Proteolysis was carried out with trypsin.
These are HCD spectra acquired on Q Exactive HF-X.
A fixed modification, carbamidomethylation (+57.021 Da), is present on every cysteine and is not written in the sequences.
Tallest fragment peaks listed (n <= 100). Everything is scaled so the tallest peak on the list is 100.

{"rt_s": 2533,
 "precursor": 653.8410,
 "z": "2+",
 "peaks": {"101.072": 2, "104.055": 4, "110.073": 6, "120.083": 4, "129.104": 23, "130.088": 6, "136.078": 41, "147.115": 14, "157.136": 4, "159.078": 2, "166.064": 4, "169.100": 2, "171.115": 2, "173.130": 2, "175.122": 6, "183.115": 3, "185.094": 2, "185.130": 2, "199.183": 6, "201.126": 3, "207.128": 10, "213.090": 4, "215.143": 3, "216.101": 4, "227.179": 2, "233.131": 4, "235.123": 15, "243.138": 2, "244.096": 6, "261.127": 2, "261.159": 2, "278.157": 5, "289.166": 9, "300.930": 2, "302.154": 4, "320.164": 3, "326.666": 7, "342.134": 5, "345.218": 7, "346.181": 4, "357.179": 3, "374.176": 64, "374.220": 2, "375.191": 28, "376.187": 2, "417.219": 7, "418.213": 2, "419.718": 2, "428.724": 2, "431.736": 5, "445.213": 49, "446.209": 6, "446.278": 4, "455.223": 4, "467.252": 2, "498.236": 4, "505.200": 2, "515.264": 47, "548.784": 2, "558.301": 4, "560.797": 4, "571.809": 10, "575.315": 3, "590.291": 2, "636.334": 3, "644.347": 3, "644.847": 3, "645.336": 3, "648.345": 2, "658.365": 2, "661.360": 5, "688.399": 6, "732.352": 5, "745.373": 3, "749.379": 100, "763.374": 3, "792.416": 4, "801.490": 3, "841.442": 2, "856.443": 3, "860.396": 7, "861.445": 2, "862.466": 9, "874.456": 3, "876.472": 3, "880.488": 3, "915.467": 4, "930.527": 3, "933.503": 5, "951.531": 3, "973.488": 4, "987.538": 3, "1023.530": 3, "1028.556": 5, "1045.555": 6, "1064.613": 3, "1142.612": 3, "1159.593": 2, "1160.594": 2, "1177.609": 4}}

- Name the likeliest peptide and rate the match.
  (-17.03)-QVYALPHPENR (prob. 0.99)

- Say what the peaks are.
  101.072 Imm-Q
110.073 Imm-H
136.078 Imm-Y
157.136 internal AL-CO
175.122 y1
183.115 a2
185.130 internal AL
207.128 internal PH-CO
216.101 internal EN-CO
235.123 internal PH
244.096 internal EN
289.166 y2
326.666 y5^2
346.181 a3
374.176 b3
375.191 y6^2
417.219 a4
418.213 y3
431.736 y7^2
445.213 b4
467.252 y8^2
498.236 y4-NH3
515.264 y4
548.784 y9^2
558.301 b5
732.352 y6-NH3
749.379 y6
792.416 b7
862.466 y7
933.503 y8